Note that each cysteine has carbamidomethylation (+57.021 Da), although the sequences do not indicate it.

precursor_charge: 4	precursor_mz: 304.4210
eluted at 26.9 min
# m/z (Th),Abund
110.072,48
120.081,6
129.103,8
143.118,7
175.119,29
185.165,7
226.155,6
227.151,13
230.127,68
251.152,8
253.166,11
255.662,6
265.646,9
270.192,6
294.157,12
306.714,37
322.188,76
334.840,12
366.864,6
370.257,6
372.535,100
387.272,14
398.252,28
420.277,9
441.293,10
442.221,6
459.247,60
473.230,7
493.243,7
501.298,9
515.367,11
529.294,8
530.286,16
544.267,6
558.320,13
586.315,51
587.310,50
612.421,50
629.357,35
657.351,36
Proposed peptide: VLRAGMGAHFR (0.99)
PTMs: none | Monoisotopic mass: 1213.6502 Da | Error: +3.8 ppm | Protein: rRNA methyltransferase 3, mitochondrial (MRM3, Q9HC36) | Protein positions: 252-262
Interpreted peaks: 110.072 = immonium H, 120.081 = immonium F, 175.119 = y(1)+, 185.165 = a(2)+, 230.127 = y(3)++, 265.646 = y(4)++, 270.192 = int. LR, 294.157 = y(5)++, 322.188 = y(2)+, 334.840 = y(9)+++, 372.535 = y(10)+++, 398.252 = int. LRAG, 442.221 = y(3)-NH3+, 459.247 = y(3)+, 493.243 = y(9)-NH3++, 530.286 = y(4)+, 587.310 = y(5)+

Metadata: The sample was obtained from Homo sapiens. Proteins were cut into peptides with trypsin. Peptide fragmentation: HCD.